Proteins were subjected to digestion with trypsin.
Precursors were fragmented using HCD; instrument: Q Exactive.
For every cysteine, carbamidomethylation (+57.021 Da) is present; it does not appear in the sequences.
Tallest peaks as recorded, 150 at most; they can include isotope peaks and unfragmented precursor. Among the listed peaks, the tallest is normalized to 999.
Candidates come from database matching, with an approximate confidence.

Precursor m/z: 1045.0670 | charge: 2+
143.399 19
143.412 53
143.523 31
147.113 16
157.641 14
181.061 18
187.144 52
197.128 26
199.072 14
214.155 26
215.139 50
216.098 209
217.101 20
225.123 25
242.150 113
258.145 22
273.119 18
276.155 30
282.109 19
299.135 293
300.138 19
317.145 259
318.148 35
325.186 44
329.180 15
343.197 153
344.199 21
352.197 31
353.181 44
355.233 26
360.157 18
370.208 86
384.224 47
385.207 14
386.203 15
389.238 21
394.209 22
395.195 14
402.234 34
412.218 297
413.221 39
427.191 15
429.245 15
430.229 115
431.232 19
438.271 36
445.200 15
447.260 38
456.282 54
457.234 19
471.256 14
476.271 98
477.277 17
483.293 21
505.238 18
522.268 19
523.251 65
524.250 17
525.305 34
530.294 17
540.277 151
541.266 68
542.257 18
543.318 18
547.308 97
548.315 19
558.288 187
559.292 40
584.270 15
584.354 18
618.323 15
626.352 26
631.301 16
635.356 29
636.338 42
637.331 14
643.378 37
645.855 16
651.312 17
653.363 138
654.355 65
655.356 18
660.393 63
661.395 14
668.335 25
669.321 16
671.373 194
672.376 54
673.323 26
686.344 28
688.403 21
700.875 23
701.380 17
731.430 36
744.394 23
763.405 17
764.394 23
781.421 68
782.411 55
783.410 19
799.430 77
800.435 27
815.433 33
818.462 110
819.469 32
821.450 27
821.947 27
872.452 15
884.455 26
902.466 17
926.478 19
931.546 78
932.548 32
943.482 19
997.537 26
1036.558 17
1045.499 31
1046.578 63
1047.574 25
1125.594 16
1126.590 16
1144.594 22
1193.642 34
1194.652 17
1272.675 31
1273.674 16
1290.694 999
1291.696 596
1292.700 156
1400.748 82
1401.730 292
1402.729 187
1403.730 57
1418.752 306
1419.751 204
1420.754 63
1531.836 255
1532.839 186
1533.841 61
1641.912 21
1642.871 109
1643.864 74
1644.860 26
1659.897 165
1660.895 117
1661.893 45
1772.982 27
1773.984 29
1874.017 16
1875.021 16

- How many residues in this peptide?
  19 residues long.

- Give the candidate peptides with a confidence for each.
    SQTIQIQPFDISALASIEK, probability 99%

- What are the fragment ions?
  y12 1290.694, y12 isotope 1291.696, y13 1418.752, b4-H2O 412.218, b3-H2O 299.135, y13-NH3 1401.730, b3 317.145, y14 1531.836, b2 216.098, y13 isotope 1419.751, b6 671.373, y13-NH3 isotope 1402.729, b5 558.288, y14 isotope 1532.839, y15 1659.897, y12 2nd isotope 1292.700, QTI internal 343.197, b5-H2O 540.277, b6-H2O 653.363, y15 isotope 1660.895, b4 430.229, IQ internal 242.150, y8 818.462, y15-NH3 1642.871, y4 476.271, y5 547.308, QIQ internal 370.208, y13-H2O 1400.748, y9 931.546, b7 799.430, y15-NH3 isotope 1643.864, b5-NH3 541.266, b7-H2O 781.421, y13 2nd isotope 1420.754, y6 660.393, y14 2nd isotope 1533.841, y13-NH3 2nd isotope 1403.730, b7-NH3 782.411, TIQI internal 456.282, b6 isotope 672.376, TI-CO internal 187.144, TI internal 215.139, y15 2nd isotope 1661.893, QTI-H2O internal 325.186, b5 isotope 559.292, b4-H2O isotope 413.221, a6 643.378, y7 731.430, b3 isotope 318.148, a4 402.234, y11 1193.642, y9 isotope 932.548, y8 isotope 819.469, y12-H2O 1272.675, y2 276.155, y16 isotope 1773.984, b7 isotope 800.435, y15-H2O 2+ isotope 821.947, y15-H2O 2+ 821.450, y16 1772.982, TI-H2O internal 197.128, IQ-CO internal 214.155, IQI internal 355.233, y15-NH3 2nd isotope 1644.860, y13-H2O 2+ 700.875, y2-H2O 258.145, QTI internal isotope 344.199, y3 389.238, IQIQ internal 483.293, b2 isotope 217.101, b4 isotope 431.232, b3-H2O isotope 300.138, b7-NH3 isotope 783.410, y5 isotope 548.315, PFD internal 360.157, y13-H2O 2+ isotope 701.380, y11 isotope 1194.652, parent-NH3 2+ 1036.558, y4 isotope 477.277, a5 530.294, y17 isotope 1875.021, y12 2+ 645.855, y17 1874.017, y1 147.113, y12-H2O isotope 1273.674, QTIQ internal 471.256, b2-NH3 199.072, y12-NH3 2+ 637.331, y6 isotope 661.395

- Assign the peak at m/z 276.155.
  m/z 276.155 is assigned as y2, that is, the last 2 residues (EK), charge 1+.

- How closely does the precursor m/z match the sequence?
  The calculated m/z equals 1045.0624; accordingly, the error equals +4.4 ppm.